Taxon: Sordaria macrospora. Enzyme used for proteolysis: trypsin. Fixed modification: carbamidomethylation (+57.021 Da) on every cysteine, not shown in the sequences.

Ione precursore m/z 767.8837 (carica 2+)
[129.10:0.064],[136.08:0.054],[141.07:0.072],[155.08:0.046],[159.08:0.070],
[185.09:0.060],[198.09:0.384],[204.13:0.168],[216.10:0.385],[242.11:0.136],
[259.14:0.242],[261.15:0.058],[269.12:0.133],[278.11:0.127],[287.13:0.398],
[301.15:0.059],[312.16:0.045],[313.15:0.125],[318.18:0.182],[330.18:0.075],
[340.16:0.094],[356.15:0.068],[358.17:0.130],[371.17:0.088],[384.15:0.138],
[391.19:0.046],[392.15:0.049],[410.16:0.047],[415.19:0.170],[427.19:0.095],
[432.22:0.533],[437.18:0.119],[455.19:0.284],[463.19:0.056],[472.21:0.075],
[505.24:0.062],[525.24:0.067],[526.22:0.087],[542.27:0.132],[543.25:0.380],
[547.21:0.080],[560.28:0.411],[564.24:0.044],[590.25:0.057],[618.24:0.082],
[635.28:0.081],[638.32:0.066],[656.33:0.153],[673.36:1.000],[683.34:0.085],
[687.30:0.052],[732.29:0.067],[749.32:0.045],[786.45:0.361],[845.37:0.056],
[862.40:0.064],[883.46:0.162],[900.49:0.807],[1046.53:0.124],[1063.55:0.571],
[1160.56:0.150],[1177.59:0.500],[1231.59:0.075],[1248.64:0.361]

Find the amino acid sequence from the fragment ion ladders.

The neutral mass of the precursor (m/z 767.8837, 2+) is 1533.753 Da.

y series (read from the C-terminus; start 19.018, water plus a proton):
y2 204.13: +185.11 = a gap that may be G + K (this step gives no order)
y3 318.18: +114.05 = N
y4 432.22: +114.04 = N
y5 560.28: +128.06 = Q
y6 673.36: +113.08 = L/I
y7 786.45: +113.09 = L/I
y8 900.49: +114.04 = N
y9 1063.55: +163.06 = Y
y10 1177.59: +114.04 = N
y11 1248.64: +71.05 = A
What is left from the last y ion to MH+: 286.12 = a gap of unknown composition

b ions: N-terminus first, starting mass one proton (1.007):
b2 159.08: +158.07 = a gap that may be A + S, or G + T (this step gives no order)
b3 216.10: +57.02 = G
b4 287.13: +71.03 = A
b5 358.17: +71.04 = A
b6 472.21: +114.04 = N
b7 635.28: +163.07 = Y
b8 749.32: +114.04 = N
b9 862.40: +113.08 = L/I

Together the steps give [158.07]GAANYNLLQNN[185.11], with each open stretch written as its mass. I and L are not distinguished.

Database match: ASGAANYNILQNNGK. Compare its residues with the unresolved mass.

The gap of 158.07 is AS, calculated 158.069.
The gap of 185.11 is GK, calculated 185.116.
Calculated mass 1533.754 Da; observed 1533.753 Da.

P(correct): 0.99
Fragment ions:
m/z 129.10: y1-H2O
m/z 136.08: Imm-Y
m/z 141.07: b2-H2O
m/z 159.08: b2
m/z 198.09: b3-H2O
m/z 204.13: y2
m/z 216.10: b3
m/z 259.14: a4
m/z 269.12: b4-H2O
m/z 278.11: NY internal
m/z 287.13: b4
m/z 301.15: y3-NH3
m/z 318.18: y3
m/z 330.18: a5
m/z 340.16: b5-H2O
m/z 358.17: b5
m/z 391.19: YNI internal
m/z 392.15: NYN internal
m/z 415.19: y4-NH3
m/z 432.22: y4
m/z 455.19: b6-NH3
m/z 463.19: ANYN internal
m/z 472.21: b6
m/z 505.24: NYNI internal
m/z 543.25: y5-NH3
m/z 560.28: y5
m/z 635.28: b7
m/z 656.33: y6-NH3
m/z 673.36: y6
m/z 732.29: b8-NH3
m/z 749.32: b8
m/z 786.45: y7
m/z 845.37: b9-NH3
m/z 862.40: b9
m/z 883.46: y8-NH3
m/z 900.49: y8
m/z 1046.53: y9-NH3
m/z 1063.55: y9
m/z 1160.56: y10-NH3
m/z 1177.59: y10
m/z 1248.64: y11